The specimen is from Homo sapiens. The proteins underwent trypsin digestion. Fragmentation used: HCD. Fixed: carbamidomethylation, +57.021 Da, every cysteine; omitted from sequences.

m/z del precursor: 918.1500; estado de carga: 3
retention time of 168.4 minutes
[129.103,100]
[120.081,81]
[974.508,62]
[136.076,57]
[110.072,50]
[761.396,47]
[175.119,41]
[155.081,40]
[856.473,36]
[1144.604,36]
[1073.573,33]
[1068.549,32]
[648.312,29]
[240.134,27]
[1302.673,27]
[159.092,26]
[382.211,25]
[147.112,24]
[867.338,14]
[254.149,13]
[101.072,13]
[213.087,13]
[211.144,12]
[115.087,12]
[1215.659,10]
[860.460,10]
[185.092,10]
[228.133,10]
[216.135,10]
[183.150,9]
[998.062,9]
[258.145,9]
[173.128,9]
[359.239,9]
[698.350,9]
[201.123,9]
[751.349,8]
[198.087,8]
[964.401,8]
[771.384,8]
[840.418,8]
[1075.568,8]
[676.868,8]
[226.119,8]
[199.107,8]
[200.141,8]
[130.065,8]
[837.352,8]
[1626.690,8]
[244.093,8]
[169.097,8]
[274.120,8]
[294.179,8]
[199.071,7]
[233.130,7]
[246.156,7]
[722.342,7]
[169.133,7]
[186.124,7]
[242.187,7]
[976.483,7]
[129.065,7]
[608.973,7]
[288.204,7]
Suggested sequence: LKEKLEDPDPGVQSAAVNVICELAR at M+1 (fairly high)
Modified residues: only the fixed ones | Formula: C118H199N33O40S | Calculated mass: 2750.4273 Da | Explained intensity: 35% | Bond coverage: 14 of 24 | Source protein: AP-3 complex subunit delta-1 (AP3D1, O14617) | Protein positions: 188-212 | Taxon: Homo sapiens | Measured neutral mass: 2751.428 Da (M+1 peak)
Assignments: 101.072 (immonium Q); 175.119 (y1); 242.187 (b2); 246.156 (y2); 254.149 (internal PGV); 359.239 (y3); 648.312 (y5); 761.396 (y6); 856.473 (b7); 860.460 (y7); 974.508 (y8); 1068.549 (b9); 1073.573 (y9); 1144.604 (y10); 1215.659 (y11); 1302.673 (y12)